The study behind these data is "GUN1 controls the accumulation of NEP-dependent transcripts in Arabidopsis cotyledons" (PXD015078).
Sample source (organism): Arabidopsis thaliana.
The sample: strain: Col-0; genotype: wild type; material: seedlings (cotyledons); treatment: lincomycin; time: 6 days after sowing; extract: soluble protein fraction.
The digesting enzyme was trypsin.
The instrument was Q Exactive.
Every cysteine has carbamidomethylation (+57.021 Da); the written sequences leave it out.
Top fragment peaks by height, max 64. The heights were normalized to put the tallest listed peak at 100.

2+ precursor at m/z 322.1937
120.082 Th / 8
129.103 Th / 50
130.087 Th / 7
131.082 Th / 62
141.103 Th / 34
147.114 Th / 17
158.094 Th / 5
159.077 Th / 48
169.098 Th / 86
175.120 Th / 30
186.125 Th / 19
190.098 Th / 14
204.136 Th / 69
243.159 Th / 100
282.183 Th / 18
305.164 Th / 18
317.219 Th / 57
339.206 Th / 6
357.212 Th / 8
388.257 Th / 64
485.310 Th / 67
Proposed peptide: ASPAIGK
ID confidence: 0.99
PTMs: none; Elemental formula: C28H50N8O9; Calculated mass: 642.3701 Da; Explained intensity: 90%
Explained peaks:
120.082 Th / 8 ?
129.103 Th / 50 y1-H2O+
130.087 Th / 7 y1-NH3+
131.082 Th / 62 a2+
141.103 Th / 34 int PA-CO
147.114 Th / 17 y1+
158.094 Th / 5 ?
159.077 Th / 48 b2+
169.098 Th / 86 int PA
175.120 Th / 30 ?
186.125 Th / 19 y2-H2O+
190.098 Th / 14 ?
204.136 Th / 69 y2+
243.159 Th / 100 y5++
282.183 Th / 18 int PAI
305.164 Th / 18 ?
317.219 Th / 57 y3+
339.206 Th / 6 int PAIG
357.212 Th / 8 ?
388.257 Th / 64 y4+
485.310 Th / 67 y5+